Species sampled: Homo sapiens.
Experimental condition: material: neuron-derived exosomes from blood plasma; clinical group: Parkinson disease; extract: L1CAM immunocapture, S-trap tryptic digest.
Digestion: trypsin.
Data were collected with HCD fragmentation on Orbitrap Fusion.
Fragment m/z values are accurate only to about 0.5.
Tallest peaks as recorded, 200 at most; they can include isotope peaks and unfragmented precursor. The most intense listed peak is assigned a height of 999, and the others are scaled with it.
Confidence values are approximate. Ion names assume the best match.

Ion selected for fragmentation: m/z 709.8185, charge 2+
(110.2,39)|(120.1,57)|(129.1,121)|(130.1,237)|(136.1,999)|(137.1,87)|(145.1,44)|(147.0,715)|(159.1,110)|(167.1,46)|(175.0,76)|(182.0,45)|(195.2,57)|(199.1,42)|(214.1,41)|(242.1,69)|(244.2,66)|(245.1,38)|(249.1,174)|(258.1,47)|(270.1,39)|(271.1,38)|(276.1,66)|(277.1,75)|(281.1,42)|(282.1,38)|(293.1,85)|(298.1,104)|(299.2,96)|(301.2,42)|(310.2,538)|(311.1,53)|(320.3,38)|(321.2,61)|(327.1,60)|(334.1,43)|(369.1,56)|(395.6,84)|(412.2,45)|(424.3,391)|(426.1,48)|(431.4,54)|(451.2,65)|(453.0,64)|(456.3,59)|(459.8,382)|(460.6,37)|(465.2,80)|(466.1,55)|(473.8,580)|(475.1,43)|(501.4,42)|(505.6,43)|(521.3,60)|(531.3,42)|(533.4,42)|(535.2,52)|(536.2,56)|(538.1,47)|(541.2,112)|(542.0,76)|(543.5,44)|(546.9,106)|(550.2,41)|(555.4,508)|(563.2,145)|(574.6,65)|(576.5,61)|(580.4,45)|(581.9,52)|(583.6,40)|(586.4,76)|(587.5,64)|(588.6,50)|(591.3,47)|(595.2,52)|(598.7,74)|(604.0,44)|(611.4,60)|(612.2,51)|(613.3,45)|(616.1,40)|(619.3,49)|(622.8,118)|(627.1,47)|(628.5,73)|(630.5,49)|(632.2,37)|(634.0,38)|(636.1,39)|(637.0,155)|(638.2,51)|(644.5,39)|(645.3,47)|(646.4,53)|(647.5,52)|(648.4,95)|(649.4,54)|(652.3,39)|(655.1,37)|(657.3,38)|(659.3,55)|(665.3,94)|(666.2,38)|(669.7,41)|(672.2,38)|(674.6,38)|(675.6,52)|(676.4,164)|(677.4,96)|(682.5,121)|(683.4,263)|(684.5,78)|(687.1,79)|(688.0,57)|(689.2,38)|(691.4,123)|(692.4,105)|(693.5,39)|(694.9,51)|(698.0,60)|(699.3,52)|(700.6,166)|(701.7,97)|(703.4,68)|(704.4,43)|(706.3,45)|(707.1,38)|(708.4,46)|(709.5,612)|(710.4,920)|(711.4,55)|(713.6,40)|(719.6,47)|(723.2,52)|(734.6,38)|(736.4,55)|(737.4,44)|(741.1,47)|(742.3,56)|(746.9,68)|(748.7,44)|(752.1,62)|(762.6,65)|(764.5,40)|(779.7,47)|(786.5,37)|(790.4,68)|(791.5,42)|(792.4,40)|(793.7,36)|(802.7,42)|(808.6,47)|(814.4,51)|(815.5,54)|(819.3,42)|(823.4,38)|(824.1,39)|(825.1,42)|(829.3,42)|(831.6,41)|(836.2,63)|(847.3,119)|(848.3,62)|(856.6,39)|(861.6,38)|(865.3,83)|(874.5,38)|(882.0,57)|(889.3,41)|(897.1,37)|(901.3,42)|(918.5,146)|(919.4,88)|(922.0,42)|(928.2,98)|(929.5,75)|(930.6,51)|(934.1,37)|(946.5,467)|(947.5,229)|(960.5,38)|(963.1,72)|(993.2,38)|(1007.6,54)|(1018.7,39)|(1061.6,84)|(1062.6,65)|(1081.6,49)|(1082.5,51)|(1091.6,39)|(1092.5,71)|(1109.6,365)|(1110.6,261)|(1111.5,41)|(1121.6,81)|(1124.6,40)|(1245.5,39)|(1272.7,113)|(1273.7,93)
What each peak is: 147.0 y1 +Q, 310.2 y2 +Y, 1121.6 y10, 298.1 b2 +C[Carbamidomethyl]H, 369.1 b3 +A, 426.1 b4 +G, 563.2 b5 +H, 676.4 b6 +L, 790.4 b7 +N, 395.6 b7++, 847.3 b8 +G, 424.3 b8++, 946.5 b9 +V, 473.8 b9++, 1109.6 b10 +Y, 555.4 b10++, 1272.7 b11 +Y, 637.0 b11++, 129.1 y1-H2O, 130.1 y1-NH3, 293.1 y2-NH3, 270.1 a2, 136.1 Imm-Y, 677.4 b6 isotope, 791.5 b7 isotope, 848.3 b8 isotope, 947.5 b9 isotope, 1110.6 b10 isotope, 1273.7 b11 isotope
Proposed peptide: C[Carbamidomethyl]HAGHLNGVYYQ (prob. 0.99)
PTMs: carbamidomethylation on C1
Formula: C62H87N19O18S
Bonds covered: 10 of 11
Organism: Homo sapiens
Neutral mass: 1417.622 Da